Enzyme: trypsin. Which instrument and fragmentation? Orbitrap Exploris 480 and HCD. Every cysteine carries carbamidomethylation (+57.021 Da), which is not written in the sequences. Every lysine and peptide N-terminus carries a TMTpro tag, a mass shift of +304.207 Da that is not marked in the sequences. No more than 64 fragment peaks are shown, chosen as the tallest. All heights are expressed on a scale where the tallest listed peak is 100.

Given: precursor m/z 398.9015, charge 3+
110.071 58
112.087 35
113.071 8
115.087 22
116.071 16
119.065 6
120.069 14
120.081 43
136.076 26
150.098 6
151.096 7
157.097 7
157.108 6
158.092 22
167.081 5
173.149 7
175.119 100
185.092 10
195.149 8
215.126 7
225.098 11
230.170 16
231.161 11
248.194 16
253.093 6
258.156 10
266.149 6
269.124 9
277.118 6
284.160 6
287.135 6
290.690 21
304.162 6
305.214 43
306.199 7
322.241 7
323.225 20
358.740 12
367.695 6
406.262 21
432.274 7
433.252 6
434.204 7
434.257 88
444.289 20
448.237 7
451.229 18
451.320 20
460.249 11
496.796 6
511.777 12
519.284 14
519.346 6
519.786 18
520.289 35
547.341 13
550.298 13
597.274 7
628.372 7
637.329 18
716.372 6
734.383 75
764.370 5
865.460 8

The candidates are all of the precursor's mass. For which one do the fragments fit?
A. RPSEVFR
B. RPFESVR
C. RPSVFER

C = RPSVFER. b and y ions matched to peaks: 6 for A, 5 for B and 8 for C.

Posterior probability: 99%
Ions assigned: 112.087 imm(R-17), 120.081 imm(F), 157.108 y1-18, 158.092 y1-17, 175.119 y1, 231.161 b1^2+, 266.149 internal-PSV-18, 284.160 internal-PSV, 287.135 y2-17, 304.162 y2, 305.214 intact tag, 367.695 y6^2+, 434.204 y3-17, 451.229 y3, 550.298 y4, 628.372 b3-17, 637.329 y5, 716.372 y6-18, 734.383 y6